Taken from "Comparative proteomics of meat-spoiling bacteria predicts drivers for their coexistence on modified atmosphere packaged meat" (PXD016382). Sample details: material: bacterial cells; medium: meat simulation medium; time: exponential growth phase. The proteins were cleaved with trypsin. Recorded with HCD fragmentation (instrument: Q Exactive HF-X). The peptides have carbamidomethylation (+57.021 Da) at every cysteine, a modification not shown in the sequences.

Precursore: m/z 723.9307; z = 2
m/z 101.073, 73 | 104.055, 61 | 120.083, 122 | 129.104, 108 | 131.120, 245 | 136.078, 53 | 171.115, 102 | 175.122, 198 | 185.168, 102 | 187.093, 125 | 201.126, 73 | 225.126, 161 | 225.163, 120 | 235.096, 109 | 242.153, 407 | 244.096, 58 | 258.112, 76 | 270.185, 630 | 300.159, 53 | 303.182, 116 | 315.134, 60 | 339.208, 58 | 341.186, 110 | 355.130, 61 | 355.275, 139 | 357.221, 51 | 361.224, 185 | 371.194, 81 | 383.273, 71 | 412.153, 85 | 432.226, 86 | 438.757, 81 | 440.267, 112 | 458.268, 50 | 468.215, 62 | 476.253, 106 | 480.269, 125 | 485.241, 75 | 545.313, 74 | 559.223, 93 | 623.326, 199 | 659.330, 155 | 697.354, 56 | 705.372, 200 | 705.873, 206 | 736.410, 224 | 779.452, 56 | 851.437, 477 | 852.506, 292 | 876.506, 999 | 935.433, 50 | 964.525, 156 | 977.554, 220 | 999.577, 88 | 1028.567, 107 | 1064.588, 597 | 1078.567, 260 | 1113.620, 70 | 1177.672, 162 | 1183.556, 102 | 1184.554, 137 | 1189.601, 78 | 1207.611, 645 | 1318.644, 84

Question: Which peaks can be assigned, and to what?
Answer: 175.122 [y1], 779.452 [y7], 876.506 [y8], 438.757 [y8++], 977.554 [y9], 1064.588 [y10], 1177.672 [y11], 171.115 [b2], 270.185 [b3], 383.273 [b4], 355.275 [a4], 136.078 [imm. Y]

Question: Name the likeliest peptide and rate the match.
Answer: LGVISTPGVAYLTR
Estimated confidence: 0.99
Further peaks fit a co-eluting peptide: IQENIDLFDSVR (2+, m/z 724.88): 242.153 [b2], 361.224 [y3], 476.253 [y4], 485.241 [b4], 623.326 [y5], 736.410 [y6], 851.437 [y7], 964.525 [y8], 1078.567 [y9], 1207.611 [y10]